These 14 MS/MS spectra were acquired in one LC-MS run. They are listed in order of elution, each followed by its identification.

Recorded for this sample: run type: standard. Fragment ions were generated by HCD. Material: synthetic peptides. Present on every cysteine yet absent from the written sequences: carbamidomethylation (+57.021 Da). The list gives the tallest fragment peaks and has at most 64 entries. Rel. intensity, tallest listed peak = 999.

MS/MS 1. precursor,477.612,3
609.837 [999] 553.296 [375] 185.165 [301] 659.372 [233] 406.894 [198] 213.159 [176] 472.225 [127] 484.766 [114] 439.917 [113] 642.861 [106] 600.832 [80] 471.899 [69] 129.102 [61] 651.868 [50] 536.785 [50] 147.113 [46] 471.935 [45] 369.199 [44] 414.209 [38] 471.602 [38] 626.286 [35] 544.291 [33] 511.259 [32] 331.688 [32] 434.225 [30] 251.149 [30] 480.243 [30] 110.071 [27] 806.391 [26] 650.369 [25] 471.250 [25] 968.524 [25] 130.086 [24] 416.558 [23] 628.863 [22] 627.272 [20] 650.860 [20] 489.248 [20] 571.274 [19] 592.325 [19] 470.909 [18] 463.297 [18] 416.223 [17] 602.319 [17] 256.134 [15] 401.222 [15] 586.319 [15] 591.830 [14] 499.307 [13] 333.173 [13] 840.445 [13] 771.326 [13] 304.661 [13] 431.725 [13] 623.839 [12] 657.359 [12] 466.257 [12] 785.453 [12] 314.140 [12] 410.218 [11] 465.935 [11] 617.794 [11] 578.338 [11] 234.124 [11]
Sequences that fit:
* LVIHQRIHTGEK, probability 99%
Modified residues: none
Matched intensity: 77%
Bonds covered: 8 of 11
Measured neutral mass: 1429.814 Da
Interpreted peaks:
609.84 → y10 2+
553.30 → y9 2+
185.17 → a2
659.37 → y11 2+
406.89 → y10 3+
213.16 → b2
484.77 → y8 2+
439.92 → y11 3+
642.86 → b11 2+
600.83 → y10-H2O 2+
129.10 → y1-H2O
147.11 → y1
471.94 → precursor-NH3 3+
369.20 → y9 3+
544.29 → y9-H2O 2+
434.23 → y4
251.15 → internal-IH
110.07 → imm H
650.37 → y11-H2O 2+
968.52 → y8
130.09 → y1-NH3
650.86 → y11-NH3 2+
463.30 → b4
499.31 → b8 2+
333.17 → y3
578.34 → b10 2+

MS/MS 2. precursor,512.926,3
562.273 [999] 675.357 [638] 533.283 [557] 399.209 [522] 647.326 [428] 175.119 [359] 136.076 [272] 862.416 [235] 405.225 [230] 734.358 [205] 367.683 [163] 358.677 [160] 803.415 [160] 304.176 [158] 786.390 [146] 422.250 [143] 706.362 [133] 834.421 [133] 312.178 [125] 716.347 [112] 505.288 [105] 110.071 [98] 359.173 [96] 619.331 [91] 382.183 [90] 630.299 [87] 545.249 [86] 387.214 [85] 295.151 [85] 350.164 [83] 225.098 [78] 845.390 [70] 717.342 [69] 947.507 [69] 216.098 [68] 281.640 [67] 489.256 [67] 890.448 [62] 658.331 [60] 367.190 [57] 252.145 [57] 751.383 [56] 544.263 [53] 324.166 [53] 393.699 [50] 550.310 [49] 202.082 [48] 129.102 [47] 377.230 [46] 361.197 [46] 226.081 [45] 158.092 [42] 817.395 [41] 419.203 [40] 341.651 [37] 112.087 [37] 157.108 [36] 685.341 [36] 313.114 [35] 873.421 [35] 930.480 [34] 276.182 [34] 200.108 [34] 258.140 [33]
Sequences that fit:
* RFTQNSQLYSHR, probability 99%
Modified residues: none
Matched intensity: 88%
Bonds covered: 10 of 11
Measured neutral mass: 1535.756 Da
Interpreted peaks:
562.27 → y4
675.36 → y5
533.28 → b4
399.21 → y3
647.33 → b5
175.12 → y1
136.08 → imm Y
862.42 → b7
405.23 → b3
734.36 → b6
367.68 → b6 2+
358.68 → b6-H2O 2+
803.42 → y6
304.18 → b2
786.39 → y6-NH3
706.36 → a6
834.42 → a7
312.18 → y2
716.35 → b6-H2O
505.29 → a4
110.07 → imm H
359.17 → b6-NH3 2+
619.33 → a5
382.18 → y3-NH3
630.30 → b5-NH3
545.25 → y4-NH3
387.21 → b3-H2O
295.15 → y2-NH3
225.10 → internal-SH
845.39 → b7-NH3
216.10 → internal-SQ
281.64 → y4 2+
890.45 → y7
658.33 → y5-NH3
544.26 → y4-H2O
324.17 → b5 2+
393.70 → y6-NH3 2+
202.08 → internal-NS
377.23 → a3
158.09 → y1-NH3
112.09 → imm R-NH3
157.11 → y1-H2O
873.42 → y7-NH3
276.18 → a2
200.11 → y3 2+
258.14 → b4-H2O 2+

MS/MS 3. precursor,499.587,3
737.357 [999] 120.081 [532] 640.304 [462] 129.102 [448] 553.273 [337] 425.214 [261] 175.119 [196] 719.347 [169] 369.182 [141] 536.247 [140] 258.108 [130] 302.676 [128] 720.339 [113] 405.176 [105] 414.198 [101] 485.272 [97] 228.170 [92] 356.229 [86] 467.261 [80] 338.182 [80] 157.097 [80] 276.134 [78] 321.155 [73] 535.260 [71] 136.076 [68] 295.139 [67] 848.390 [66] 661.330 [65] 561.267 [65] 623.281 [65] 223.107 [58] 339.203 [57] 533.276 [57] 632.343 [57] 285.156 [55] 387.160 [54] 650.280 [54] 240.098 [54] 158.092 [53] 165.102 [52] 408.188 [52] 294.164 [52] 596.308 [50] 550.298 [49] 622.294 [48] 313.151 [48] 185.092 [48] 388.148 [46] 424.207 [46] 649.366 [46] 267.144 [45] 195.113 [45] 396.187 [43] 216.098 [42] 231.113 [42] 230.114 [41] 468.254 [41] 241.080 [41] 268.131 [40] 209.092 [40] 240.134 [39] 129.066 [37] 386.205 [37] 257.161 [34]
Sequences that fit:
* VKQEFQPSQSYR, probability 95%
Modified residues: none
Matched intensity: 74%
Bonds covered: 10 of 11
Measured neutral mass: 1495.739 Da
Interpreted peaks:
737.36 → y6
120.08 → imm F
640.30 → y5
553.27 → y4
425.21 → y3
175.12 → y1
719.35 → y6-H2O
369.18 → y6 2+
536.25 → y4-NH3
258.11 → internal-QE
405.18 → internal-QEF
485.27 → b4
228.17 → b2
356.23 → b3
467.26 → b4-H2O
338.18 → y2
157.10 → internal-PS-CO
276.13 → internal-FQ
321.16 → y2-NH3
535.26 → y4-H2O
136.08 → imm Y
295.14 → internal-QPS-H2O
848.39 → y7-NH3
623.28 → y5-NH3
339.20 → b3-NH3
533.28 → internal-KQEF
632.34 → b5
240.10 → internal-QE-H2O
158.09 → y1-NH3
408.19 → y3-NH3
622.29 → y5-H2O
313.15 → internal-QPS
185.09 → internal-PS
424.21 → y7-H2O 2+
216.10 → internal-SQ
230.11 → internal-QE-CO
268.13 → y4-H2O 2+
386.21 → internal-KQE
257.16 → internal-KQ

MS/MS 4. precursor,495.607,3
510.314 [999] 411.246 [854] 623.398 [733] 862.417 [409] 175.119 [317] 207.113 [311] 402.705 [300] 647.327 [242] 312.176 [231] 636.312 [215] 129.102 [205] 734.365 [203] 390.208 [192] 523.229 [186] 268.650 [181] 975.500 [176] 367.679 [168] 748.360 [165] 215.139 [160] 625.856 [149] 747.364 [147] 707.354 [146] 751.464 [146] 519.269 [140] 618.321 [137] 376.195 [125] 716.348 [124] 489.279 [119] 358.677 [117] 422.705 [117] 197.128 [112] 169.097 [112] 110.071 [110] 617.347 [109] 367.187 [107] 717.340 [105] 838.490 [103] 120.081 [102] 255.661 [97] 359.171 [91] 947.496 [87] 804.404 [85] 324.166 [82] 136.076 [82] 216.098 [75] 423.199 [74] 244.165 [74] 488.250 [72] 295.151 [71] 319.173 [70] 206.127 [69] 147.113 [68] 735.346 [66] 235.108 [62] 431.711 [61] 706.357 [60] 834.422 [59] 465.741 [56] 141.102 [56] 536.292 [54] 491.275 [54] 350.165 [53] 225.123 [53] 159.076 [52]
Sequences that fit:
* SFRQQSQLVVHR, probability 99%
Modified residues: none
Matched intensity: 65%
Bonds covered: 9 of 11
Measured neutral mass: 1483.799 Da
Interpreted peaks:
510.31 → y4
411.25 → y3
623.40 → y5
862.42 → b7
175.12 → y1
207.11 → a2
647.33 → b5
312.18 → y2
734.37 → b6
975.50 → b8
367.68 → b6 2+
625.86 → y10 2+
751.46 → y6
519.27 → b4
716.35 → b6-H2O
358.68 → b6-H2O 2+
422.71 → b7-H2O 2+
110.07 → imm H
617.35 → y10-NH3 2+
838.49 → y7
120.08 → imm F
255.66 → y4 2+
359.17 → b6-NH3 2+
324.17 → b5 2+
216.10 → internal-QS
423.20 → b7-NH3 2+
488.25 → b8 2+
295.15 → y2-NH3
206.13 → y3 2+
235.11 → b2
431.71 → b7 2+
834.42 → a7
491.28 → a4

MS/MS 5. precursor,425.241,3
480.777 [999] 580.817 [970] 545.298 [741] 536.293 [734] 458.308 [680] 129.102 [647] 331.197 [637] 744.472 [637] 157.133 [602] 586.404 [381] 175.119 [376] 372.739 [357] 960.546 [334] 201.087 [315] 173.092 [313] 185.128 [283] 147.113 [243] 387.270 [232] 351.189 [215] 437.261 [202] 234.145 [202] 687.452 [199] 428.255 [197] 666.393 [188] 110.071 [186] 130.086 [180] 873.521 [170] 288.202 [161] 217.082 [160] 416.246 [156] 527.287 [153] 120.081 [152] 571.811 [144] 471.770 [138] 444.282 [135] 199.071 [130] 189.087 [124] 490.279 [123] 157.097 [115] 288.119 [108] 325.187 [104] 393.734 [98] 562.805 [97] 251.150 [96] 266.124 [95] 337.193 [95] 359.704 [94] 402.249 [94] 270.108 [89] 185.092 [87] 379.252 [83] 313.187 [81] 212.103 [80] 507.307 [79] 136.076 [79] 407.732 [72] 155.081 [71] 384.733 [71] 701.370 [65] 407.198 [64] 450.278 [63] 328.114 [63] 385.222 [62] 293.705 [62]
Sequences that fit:
* LAESEGTKAVLR, probability 99%
Modified residues: none
Matched intensity: 66%
Bonds covered: 11 of 11
Measured neutral mass: 1272.701 Da
Interpreted peaks:
480.78 → y9 2+
580.82 → y11 2+
545.30 → y10 2+
536.29 → y10-H2O 2+
458.31 → y4
744.47 → y7
157.13 → a2
586.40 → y5
175.12 → y1
372.74 → y7 2+
960.55 → y9
201.09 → internal-AE
173.09 → internal-AE-CO
185.13 → b2
387.27 → y3
437.26 → y8 2+
687.45 → y6
428.26 → y8-H2O 2+
873.52 → y8
288.20 → y2
217.08 → internal-ES
571.81 → y11-H2O 2+
471.77 → y9-H2O 2+
199.07 → internal-ES-H2O
189.09 → internal-ES-CO
288.12 → internal-AES
270.11 → internal-AES-H2O
293.71 → y5 2+

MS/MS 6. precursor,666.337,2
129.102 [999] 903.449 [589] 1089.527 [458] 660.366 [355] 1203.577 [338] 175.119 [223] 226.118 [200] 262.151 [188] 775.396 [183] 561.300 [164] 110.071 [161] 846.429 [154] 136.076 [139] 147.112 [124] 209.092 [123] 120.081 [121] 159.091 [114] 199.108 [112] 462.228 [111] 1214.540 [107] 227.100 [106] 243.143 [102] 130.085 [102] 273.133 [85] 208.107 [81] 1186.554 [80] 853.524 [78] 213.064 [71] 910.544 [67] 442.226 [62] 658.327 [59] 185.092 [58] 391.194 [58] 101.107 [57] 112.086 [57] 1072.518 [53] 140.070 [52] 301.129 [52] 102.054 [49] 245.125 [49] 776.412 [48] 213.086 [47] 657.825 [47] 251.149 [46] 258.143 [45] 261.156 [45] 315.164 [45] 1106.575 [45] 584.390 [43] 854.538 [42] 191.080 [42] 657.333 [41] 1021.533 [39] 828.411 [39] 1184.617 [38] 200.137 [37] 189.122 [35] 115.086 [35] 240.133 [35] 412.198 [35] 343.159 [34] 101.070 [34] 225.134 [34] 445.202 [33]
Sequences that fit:
* KNWGADVVAESR, probability 99%
Modified residues: none
Matched intensity: 55%
Bonds covered: 11 of 11
Measured neutral mass: 1330.659 Da
Interpreted peaks:
903.45 → y9
1089.53 → y10
660.37 → y6
1203.58 → y11
175.12 → y1
226.12 → b2-NH3
262.15 → y2
775.40 → y7
561.30 → y5
846.43 → y8
159.09 → imm W
462.23 → y4
243.14 → b2
273.13 → internal-NW-CO
1186.55 → y11-NH3
658.33 → precursor-NH3 2+ 13C
391.19 → y3
101.11 → a1
112.09 → imm R-NH3
1072.52 → y10-NH3
301.13 → internal-NW
102.05 → imm E
245.13 → y2-NH3
657.83 → precursor-NH3 2+
657.33 → precursor-H2O 2+
828.41 → y8-H2O
412.20 → b3-NH3
343.16 → internal-GADV
225.13 → b2-H2O
445.20 → y4-NH3

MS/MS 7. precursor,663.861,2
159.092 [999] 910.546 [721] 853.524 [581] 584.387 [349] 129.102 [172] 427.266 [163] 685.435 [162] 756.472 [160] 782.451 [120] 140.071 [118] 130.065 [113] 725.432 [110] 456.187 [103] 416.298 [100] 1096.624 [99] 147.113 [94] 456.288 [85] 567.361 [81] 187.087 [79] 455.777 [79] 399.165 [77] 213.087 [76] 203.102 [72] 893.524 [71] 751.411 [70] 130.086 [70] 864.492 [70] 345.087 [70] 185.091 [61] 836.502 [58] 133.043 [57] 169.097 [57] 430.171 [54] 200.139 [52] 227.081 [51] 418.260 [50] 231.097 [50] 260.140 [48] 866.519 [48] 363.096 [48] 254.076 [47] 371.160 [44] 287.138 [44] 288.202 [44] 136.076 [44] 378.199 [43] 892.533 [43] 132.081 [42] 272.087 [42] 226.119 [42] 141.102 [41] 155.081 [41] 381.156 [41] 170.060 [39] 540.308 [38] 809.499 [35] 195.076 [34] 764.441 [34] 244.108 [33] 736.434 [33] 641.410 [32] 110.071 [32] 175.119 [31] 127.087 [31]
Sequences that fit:
* ETWGPATPRALK, probability 99%
Modified residues: none
Matched intensity: 70%
Bonds covered: 7 of 11
Measured neutral mass: 1325.707 Da
Interpreted peaks:
159.09 → imm W
910.55 → y9
853.52 → y8
584.39 → y5
129.10 → y1-H2O
427.27 → y8 2+
685.44 → y6
756.47 → y7
456.19 → b4-H2O
1096.62 → y10
147.11 → y1
567.36 → y5-NH3
455.78 → y9 2+
399.17 → b3-H2O
213.09 → b2-H2O
203.10 → a2
893.52 → y9-NH3
130.09 → y1-NH3
836.50 → y8-NH3
169.10 → internal-PA
418.26 → y8-H2O 2+
231.10 → b2
892.53 → y9-H2O
226.12 → internal-GPA
141.10 → internal-PA-CO
155.08 → internal-GP
540.31 → y10-NH3 2+
244.11 → internal-WG
127.09 → internal-GP-CO

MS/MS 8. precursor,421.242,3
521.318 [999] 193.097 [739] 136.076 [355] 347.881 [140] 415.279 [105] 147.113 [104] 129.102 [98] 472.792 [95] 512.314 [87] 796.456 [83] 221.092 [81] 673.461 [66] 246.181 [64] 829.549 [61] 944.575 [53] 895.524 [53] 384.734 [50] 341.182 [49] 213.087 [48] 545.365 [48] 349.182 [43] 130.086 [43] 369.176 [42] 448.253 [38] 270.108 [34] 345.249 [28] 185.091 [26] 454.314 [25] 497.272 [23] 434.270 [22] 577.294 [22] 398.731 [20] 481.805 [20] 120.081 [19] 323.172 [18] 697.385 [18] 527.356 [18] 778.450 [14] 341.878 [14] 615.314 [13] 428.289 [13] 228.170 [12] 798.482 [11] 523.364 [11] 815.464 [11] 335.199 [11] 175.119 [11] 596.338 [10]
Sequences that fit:
* GYPDGVKSIVVK, probability 99%
Modified residues: none
Matched intensity: 85%
Bonds covered: 8 of 11
Measured neutral mass: 1260.704 Da
Interpreted peaks:
521.32 → y10 2+
193.10 → a2
136.08 → imm Y
347.88 → y10 3+
415.28 → y8 2+
147.11 → y1
129.10 → y1-H2O
472.79 → y9 2+
512.31 → y10-H2O 2+
221.09 → b2
673.46 → y6
246.18 → y2
829.55 → y8
944.58 → y9
213.09 → internal-PD
545.37 → y5
130.09 → y1-NH3
369.18 → internal-PDGV
270.11 → internal-PDG
345.25 → y3
185.09 → internal-PD-CO
497.27 → internal-PDGVK
527.36 → y5-H2O
428.29 → internal-VKSI
228.17 → y2-H2O

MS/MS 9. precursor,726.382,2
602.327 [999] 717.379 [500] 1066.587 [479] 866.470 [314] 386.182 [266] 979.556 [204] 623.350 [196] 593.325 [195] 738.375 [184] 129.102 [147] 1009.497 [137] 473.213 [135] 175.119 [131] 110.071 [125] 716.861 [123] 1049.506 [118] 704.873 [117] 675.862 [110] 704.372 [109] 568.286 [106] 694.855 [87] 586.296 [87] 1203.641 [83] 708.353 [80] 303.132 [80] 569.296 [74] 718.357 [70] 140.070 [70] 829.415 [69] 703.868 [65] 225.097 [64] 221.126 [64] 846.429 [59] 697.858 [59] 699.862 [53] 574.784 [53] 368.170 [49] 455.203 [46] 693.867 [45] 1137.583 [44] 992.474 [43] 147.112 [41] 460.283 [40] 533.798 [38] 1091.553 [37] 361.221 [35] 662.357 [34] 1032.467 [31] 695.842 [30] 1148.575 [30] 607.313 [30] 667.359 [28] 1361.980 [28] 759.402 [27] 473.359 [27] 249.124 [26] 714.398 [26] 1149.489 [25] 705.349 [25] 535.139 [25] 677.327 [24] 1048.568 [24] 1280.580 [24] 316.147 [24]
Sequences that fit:
* TFHSLKDYVSVR, probability 99%
Modified residues: none
Matched intensity: 70%
Bonds covered: 10 of 11
Measured neutral mass: 1450.749 Da
Interpreted peaks:
602.33 → y10 2+
717.38 → precursor-H2O 2+
1066.59 → y9
866.47 → y7
386.18 → b3
979.56 → y8
623.35 → y5
593.33 → y10-H2O 2+
738.38 → y6
473.21 → b4
175.12 → y1
110.07 → imm H
675.86 → y11 2+
568.29 → b5-H2O
586.30 → b5
1203.64 → y10
829.42 → b7
225.10 → internal-HS
221.13 → a2
368.17 → b3-H2O
455.20 → b4-H2O
992.47 → b8
460.28 → y4
533.80 → y9 2+
1091.55 → b9
361.22 → y3
249.12 → b2
714.40 → b6
1048.57 → y9-H2O

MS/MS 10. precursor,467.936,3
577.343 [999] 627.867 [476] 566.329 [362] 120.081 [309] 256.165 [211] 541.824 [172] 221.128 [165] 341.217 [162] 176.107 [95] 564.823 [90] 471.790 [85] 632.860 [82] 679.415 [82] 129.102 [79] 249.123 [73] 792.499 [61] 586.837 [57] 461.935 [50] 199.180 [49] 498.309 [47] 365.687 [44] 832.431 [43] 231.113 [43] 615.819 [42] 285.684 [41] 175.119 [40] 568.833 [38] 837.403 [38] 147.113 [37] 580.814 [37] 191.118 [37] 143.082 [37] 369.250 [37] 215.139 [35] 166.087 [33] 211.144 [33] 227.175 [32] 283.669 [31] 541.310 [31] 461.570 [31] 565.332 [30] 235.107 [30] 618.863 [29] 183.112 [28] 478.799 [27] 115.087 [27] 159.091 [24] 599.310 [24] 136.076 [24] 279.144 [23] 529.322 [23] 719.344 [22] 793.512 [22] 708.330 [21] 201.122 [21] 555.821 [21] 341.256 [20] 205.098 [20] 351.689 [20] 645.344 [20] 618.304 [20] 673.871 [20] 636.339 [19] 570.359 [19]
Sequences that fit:
* FTASSILRTHIR, probability 90%
Modified residues: none
Matched intensity: 51%
Bonds covered: 5 of 11
Measured neutral mass: 1400.786 Da
Interpreted peaks:
577.34 → y10 2+
627.87 → y11 2+
120.08 → imm F
541.82 → y9 2+
221.13 → a2
249.12 → b2
461.94 → precursor-H2O 3+
199.18 → internal-IL-CO
498.31 → y8 2+
231.11 → b2-H2O
175.12 → y1
568.83 → y10-NH3 2+
227.18 → internal-IL
618.86 → y11-H2O 2+
183.11 → internal-SI-H2O
201.12 → internal-SI

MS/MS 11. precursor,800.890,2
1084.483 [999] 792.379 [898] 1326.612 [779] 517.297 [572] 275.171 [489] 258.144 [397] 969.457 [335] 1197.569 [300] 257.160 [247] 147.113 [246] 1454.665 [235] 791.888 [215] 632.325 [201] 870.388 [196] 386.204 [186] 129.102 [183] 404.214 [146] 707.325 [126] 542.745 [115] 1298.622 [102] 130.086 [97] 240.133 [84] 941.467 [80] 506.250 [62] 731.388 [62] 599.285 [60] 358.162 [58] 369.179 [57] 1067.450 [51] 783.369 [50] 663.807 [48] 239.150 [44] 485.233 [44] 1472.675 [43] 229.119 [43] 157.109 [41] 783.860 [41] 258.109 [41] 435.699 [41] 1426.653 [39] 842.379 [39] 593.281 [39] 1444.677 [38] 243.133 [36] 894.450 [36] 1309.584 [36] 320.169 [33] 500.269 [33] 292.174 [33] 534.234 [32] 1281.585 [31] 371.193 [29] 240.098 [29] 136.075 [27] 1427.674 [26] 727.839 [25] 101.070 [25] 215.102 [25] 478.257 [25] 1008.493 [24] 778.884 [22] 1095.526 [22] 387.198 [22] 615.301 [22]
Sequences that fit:
* RYWSNYVDLEQK, probability 99%
Modified residues: none
Matched intensity: 94%
Bonds covered: 11 of 11
Measured neutral mass: 1599.765 Da
Interpreted peaks:
1084.48 → b8
792.38 → precursor-NH3 2+
1326.61 → b10
517.30 → y4
275.17 → y2
258.14 → y2-NH3
969.46 → b7
1197.57 → b9
257.16 → y2-H2O
147.11 → y1
1454.67 → b11
791.89 → precursor-H2O 2+
632.33 → y5
870.39 → b6
386.20 → y3-H2O
129.10 → y1-H2O
404.21 → y3
707.33 → b5
542.75 → b8 2+
1298.62 → a10
130.09 → y1-NH3
941.47 → a7
506.25 → b3
731.39 → y6
599.29 → b9 2+
358.16 → internal-DLE
1067.45 → b8-NH3
663.81 → b10 2+
485.23 → b7 2+
229.12 → internal-DL
258.11 → internal-EQ
435.70 → b6 2+
1426.65 → y11-H2O
593.28 → b4
1444.68 → y11
243.13 → internal-LE
894.45 → y7
1309.58 → b10-NH3
320.17 → b2
500.27 → y4-NH3
292.17 → a2
534.23 → b8-NH3 2+
371.19 → internal-LEQ
240.10 → internal-EQ-H2O
136.08 → imm Y
727.84 → b11 2+
101.07 → imm Q
215.10 → internal-VD
478.26 → a3
1008.49 → y8
1095.53 → y9
615.30 → y5-NH3

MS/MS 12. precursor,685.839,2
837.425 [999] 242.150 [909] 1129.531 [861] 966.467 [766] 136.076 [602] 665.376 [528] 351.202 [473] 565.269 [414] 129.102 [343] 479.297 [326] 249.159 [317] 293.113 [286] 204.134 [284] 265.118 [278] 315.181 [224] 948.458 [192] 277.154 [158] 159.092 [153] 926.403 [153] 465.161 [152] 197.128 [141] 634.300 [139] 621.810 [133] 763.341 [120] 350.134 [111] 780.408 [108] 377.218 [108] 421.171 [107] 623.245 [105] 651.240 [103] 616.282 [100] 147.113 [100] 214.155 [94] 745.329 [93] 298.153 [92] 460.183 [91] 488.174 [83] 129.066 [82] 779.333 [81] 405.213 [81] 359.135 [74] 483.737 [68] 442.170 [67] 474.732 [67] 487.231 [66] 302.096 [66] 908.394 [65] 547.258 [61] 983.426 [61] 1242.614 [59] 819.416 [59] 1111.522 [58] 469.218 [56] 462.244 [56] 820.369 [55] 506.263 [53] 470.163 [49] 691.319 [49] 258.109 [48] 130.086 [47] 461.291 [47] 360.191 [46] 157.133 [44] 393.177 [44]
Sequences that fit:
* GAIYEGDWKFGK, probability 99%
Modified residues: none
Matched intensity: 82%
Bonds covered: 10 of 11
Measured neutral mass: 1369.663 Da
Interpreted peaks:
837.43 → y7
242.15 → b3
1129.53 → y9
966.47 → y8
136.08 → imm Y
665.38 → y5
351.20 → y3
565.27 → y9 2+
129.10 → y1-H2O
479.30 → y4
249.16 → internal-IY-CO
293.11 → internal-YE
204.13 → y2
265.12 → internal-YE-CO
315.18 → internal-WK
948.46 → y8-H2O
277.15 → internal-IY
159.09 → imm W
465.16 → internal-YEGD
621.81 → y10 2+
350.13 → internal-YEG
780.41 → y6
377.22 → a4
147.11 → y1
214.16 → a3
488.17 → internal-EGDW
129.07 → b2
405.21 → b4
359.14 → internal-GDW
483.74 → y8 2+
474.73 → y8-H2O 2+
487.23 → internal-GDWK
302.10 → internal-EGD
1242.61 → y10
819.42 → y7-H2O
1111.52 → y9-H2O
130.09 → y1-NH3

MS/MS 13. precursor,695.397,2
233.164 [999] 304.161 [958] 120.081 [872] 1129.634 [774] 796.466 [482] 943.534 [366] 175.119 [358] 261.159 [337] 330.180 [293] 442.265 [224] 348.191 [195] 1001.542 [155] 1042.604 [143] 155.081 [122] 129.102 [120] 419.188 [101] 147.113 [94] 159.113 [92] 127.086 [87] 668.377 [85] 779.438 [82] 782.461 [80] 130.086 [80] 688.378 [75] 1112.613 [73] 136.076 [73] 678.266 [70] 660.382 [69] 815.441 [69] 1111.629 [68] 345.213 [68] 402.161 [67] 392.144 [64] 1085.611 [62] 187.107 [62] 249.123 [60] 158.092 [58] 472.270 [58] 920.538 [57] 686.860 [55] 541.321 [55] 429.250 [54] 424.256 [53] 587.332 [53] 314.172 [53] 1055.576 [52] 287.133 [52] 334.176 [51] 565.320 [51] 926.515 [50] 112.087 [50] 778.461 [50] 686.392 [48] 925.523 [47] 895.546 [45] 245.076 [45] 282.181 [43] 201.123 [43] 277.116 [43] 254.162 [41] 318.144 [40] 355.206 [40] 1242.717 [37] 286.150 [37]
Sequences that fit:
* FISVFPRTPPTK, probability 99%
Modified residues: none
Matched intensity: 65%
Bonds covered: 8 of 11
Measured neutral mass: 1388.779 Da
Interpreted peaks:
233.16 → a2
120.08 → imm F
1129.63 → y10
796.47 → y7
943.53 → y8
261.16 → b2
330.18 → b3-H2O
442.27 → y4
348.19 → b3
1042.60 → y9
129.10 → y1-H2O
147.11 → y1
159.11 → internal-SV-CO
779.44 → y7-NH3
130.09 → y1-NH3
1112.61 → y10-NH3
1111.63 → y10-H2O
345.21 → y3
187.11 → internal-SV
472.27 → y8 2+
429.25 → b4-H2O
424.26 → y4-H2O
334.18 → internal-SVF
565.32 → y10 2+
926.52 → y8-NH3
112.09 → imm R-NH3
778.46 → y7-H2O
686.39 → precursor-H2O 2+
925.52 → y8-H2O
201.12 → internal-IS
254.16 → internal-PR
355.21 → internal-PRT
1242.72 → y11

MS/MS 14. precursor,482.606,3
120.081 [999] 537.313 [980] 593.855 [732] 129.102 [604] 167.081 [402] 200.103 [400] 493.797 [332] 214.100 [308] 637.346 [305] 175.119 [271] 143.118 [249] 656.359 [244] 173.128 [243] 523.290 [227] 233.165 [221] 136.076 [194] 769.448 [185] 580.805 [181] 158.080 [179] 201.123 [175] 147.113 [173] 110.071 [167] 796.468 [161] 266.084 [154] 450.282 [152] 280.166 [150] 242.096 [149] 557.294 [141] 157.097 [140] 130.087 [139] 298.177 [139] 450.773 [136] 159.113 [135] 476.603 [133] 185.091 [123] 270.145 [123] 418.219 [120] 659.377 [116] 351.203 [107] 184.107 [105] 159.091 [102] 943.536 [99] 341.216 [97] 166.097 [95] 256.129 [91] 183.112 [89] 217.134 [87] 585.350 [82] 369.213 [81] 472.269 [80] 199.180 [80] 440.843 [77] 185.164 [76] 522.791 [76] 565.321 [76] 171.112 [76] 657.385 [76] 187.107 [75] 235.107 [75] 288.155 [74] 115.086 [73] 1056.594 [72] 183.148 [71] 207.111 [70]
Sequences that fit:
* QMLSSLLVRWGR, probability 99%
Modified residues: none
Matched intensity: 32%
Bonds covered: 7 of 11
Measured neutral mass: 1444.796 Da
Interpreted peaks:
537.31 → y9 2+
593.86 → y10 2+
493.80 → y8 2+
175.12 → y1
656.36 → y5-NH3
769.45 → y6-NH3
450.28 → y7 2+
242.10 → b2-H2O
557.29 → y4-NH3
476.60 → precursor-H2O 3+
270.15 → internal-LSS-H2O
418.22 → y3
659.38 → y11 2+
159.09 → imm W
288.16 → internal-LSS
1056.59 → y9-NH3